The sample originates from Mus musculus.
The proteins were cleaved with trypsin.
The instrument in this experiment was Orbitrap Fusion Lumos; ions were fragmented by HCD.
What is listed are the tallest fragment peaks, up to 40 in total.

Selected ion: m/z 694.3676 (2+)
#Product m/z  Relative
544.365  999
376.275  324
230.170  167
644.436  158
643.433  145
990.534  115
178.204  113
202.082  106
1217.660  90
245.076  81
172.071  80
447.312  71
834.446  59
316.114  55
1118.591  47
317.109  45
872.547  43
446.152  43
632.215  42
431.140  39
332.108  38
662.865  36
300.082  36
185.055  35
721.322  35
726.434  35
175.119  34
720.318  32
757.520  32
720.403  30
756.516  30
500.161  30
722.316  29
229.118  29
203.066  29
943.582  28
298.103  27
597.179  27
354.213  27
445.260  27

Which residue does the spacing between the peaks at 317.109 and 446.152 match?
The match is glutamate (E): gap 129.043, residue mass 129.043.

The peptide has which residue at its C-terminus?
Lysine (K).

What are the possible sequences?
{"NSDEADLVPAK(tmt)": 0.99}

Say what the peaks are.
y3 = 544.365; y1 = 376.275; tag ion = 230.170; y4 = 643.433; b2 = 202.082; internal-DE = 245.076; y2 = 447.312; internal-DEA = 316.114; b3 = 317.109; b4 = 446.152; b6 = 632.215; internal-DEAD = 431.140; internal-SDE = 332.108; b3-17 = 300.082; b2-17 = 185.055; y5 = 756.516; b5-17 = 500.161; internal-DL = 229.118; internal-SD = 203.066; internal-DEA-18 = 298.103

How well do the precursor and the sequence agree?
The calculated m/z comes out at 694.3670, for an error of +0.9 ppm.

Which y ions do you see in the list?
y1, y2, y3, y4 and y5.